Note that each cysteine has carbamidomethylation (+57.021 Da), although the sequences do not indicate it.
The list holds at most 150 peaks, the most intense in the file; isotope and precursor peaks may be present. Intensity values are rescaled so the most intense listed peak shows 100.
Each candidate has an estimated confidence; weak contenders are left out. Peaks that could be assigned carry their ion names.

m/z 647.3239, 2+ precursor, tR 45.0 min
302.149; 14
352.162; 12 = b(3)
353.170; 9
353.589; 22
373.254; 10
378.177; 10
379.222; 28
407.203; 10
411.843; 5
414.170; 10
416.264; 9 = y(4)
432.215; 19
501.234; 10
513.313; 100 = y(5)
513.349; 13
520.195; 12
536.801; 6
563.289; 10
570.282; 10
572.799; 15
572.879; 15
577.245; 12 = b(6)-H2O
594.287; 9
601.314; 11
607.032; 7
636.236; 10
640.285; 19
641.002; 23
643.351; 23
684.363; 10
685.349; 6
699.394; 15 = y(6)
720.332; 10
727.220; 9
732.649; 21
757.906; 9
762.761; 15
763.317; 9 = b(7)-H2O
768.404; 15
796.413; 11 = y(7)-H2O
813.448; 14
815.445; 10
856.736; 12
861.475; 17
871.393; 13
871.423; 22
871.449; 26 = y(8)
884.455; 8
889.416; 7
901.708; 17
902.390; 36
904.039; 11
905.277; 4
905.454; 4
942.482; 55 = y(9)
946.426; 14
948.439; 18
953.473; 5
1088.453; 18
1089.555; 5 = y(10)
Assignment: GFFAGDWPAAVR (confidence 0.99)
Monoisotopic mass: 1292.6302 Da; Share of listed intensity explained: 28%; Bond coverage: 6 of 11; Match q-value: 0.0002; Taxon: Caulobacter vibrioides; Precursor neutral mass: 1292.633 Da

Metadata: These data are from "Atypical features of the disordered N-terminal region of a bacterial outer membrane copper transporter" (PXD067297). Species: Caulobacter vibrioides NA1000. The sample: strain: NA1000; medium: PYE. Proteins were proteolysed with trypsin. The instrument was timsTOF Pro.